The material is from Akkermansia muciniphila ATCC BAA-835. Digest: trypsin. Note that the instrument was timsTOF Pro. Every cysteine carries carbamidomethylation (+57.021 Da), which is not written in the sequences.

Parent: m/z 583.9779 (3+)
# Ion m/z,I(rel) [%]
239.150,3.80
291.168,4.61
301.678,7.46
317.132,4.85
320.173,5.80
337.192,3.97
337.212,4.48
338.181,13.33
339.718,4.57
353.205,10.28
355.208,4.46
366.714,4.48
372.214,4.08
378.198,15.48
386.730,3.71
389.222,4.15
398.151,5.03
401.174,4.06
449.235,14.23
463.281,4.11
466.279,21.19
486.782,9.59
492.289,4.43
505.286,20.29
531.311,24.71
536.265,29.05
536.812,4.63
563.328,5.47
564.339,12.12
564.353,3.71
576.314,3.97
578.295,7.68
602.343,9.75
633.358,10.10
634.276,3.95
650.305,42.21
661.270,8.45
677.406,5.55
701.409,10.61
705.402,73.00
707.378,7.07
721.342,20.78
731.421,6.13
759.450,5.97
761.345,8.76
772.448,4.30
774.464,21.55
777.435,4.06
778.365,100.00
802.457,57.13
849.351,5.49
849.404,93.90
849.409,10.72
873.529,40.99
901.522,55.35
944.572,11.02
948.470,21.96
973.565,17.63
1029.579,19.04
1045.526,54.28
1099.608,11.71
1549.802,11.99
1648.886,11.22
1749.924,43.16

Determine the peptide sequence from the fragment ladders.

The uncharged mass of the precursor at m/z 583.9779 (3+) is 1748.912 Da.

y ladder as read from the C-terminus, with water plus a proton (19.018) as the base:
y 291.168: +272.150 = residues not identified by this step
y 378.198: +87.030 = S
y 449.235: +71.037 = A
y 536.265: +87.030 = S
y 650.305: +114.040 = N
y 721.342: +71.037 = A
y 778.365: +57.023 = G
y 849.404: +71.039 = A
y 948.470: +99.066 = V
y 1045.526: +97.056 = P
y 1549.802: +504.276 = residues not identified by this step
y 1648.886: +99.084 = V
From the last y ion to the whole peptide (MH+): 101.03 = T

b series (read from the N-terminus; start 1.007, a proton):
b 338.181: +337.174 = residues not identified by this step
b 466.279: +128.098 = K
b 563.328: +97.049 = P
b 705.402: +142.074 = a gap consistent with A + A
b 802.457: +97.055 = P
b 901.522: +99.065 = V
b 1029.579: +128.057 = tentatively Q, or A + G, order unknown

Joining the ladders at b 338.181 and y 1549.802: 137.06 = H

Sequence with mass gaps: TVHKP<gap 142.074>PVAGANSAS<gap 272.150>.

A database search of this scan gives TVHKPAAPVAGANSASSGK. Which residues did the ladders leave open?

Gap 142.074 -> AA (142.074)
Gap 272.150 -> SGK (272.148)
The peptide's calculated mass is 1748.917 Da.

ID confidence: 0.99
Interpreted peaks:
ion	m/z
y3	291.168
b3-H2O	320.173
b3	338.181
b7++	353.205
y4	378.198
y5	449.235
b4	466.279
b10++	486.782
y6	536.265
b5	563.328
parent-NH3+++	578.295
y7	650.305
a7	677.406
b7	705.402
y8	721.342
y9-NH3	761.345
a8	774.464
y9	778.365
b8	802.457
y10	849.404
a9	873.529
b9	901.522
y11	948.470
b11	1029.579
y12	1045.526
y17	1549.802
y18	1648.886
parent	1749.924